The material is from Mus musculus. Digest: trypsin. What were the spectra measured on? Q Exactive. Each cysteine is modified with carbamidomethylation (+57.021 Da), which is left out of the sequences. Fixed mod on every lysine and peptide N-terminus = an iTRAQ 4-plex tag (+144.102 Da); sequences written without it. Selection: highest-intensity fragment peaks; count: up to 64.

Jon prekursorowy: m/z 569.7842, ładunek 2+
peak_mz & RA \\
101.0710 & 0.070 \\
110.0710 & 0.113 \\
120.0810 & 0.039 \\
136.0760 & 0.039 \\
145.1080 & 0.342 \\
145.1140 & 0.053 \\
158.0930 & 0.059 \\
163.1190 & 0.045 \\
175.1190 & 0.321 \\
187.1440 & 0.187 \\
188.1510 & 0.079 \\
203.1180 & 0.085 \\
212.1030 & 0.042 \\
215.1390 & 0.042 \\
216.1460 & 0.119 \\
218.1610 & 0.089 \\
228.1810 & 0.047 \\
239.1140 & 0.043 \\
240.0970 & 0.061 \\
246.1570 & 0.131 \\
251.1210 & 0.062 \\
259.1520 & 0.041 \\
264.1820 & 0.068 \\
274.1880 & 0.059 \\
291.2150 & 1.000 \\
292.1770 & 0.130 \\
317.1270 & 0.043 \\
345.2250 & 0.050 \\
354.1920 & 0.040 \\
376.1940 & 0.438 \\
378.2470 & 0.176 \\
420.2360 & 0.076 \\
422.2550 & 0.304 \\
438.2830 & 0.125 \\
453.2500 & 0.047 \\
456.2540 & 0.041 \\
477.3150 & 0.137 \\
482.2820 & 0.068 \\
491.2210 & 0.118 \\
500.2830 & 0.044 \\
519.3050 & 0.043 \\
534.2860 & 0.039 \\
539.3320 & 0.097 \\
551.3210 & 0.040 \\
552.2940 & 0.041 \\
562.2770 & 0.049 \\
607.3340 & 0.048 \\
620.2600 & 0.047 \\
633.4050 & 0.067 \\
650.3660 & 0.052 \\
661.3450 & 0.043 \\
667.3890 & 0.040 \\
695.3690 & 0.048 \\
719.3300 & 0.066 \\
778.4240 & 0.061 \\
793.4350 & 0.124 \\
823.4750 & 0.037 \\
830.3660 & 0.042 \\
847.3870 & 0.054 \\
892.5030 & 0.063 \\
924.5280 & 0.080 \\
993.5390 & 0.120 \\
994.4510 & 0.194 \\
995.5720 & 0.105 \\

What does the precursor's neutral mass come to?
From (m/z − 1.00728) × 2 we get 1137.554 Da.

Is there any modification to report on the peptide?
Yes, deamidation on N5.

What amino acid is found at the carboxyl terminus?
Arginine, written R.

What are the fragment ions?
y3 (376.1940) | intact tag (145.1080) | y1 (175.1190) | b1 (292.1770) | y4 (491.2210) | b2 (420.2360) | Imm-Q (101.0710) | a1 (264.1820) | y6 (719.3300) | y1-NH3 (158.0930) | y7 (847.3870) | y5 (620.2600) | b3 (519.3050) | y7-NH3 (830.3660) | Imm-F (120.0810)

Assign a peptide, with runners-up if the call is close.
1. FQVEN(deam)SNR	good
2. FQVENSN(deam)R	speculative
The peaks do not settle the modification site.

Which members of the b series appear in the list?
b1, b2 and b3.

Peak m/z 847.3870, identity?
The peak at m/z 847.3870 belongs to y7, i.e. the last 7 residues (QVENSNR), charge 1+.